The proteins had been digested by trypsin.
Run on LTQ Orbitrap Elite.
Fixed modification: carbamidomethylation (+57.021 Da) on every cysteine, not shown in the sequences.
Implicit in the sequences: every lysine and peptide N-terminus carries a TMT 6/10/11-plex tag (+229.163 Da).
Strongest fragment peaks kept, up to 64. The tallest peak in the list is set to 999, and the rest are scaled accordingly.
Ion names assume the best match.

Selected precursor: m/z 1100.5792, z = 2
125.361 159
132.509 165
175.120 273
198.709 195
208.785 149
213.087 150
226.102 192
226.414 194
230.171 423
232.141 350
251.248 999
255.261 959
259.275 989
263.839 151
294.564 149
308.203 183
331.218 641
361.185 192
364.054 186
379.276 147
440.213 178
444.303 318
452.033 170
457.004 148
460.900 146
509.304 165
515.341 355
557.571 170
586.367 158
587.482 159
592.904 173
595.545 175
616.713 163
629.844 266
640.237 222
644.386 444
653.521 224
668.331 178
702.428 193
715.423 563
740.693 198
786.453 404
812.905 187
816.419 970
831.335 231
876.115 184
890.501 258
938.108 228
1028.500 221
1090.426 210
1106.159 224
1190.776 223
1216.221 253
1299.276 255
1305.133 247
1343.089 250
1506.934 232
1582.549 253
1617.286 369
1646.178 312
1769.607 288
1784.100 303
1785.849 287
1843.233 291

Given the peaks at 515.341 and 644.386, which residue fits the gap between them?
Between the peaks lies a gap of 129.045, matching glutamate (E), for which the residue mass is 129.043.

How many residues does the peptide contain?
Its length is 18 residues.

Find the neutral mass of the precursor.
Computed: 2199.144 Da. Method: (m/z − 1.00728) × 2.

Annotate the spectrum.
y_1 = 175.120 | y_2 = 232.141 | y_3 = 361.185 | y_7 = 816.419 | y_9 = 1028.500 | b_1 = 331.218 | b_2 = 444.303 | b_3 = 515.341 | b_4 = 644.386 | b_5 = 715.423 | b_6 = 786.453 | internal PDIN = 440.213 | internal PDINVE = 668.331 | intact tag = 230.171

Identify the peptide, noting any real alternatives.
TIAEAAWTVPDINVEEGR (confidence 99%)

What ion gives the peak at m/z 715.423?
What appears at m/z 715.423 is b_5, namely the first 5 residues (TIAEA), charge 1+.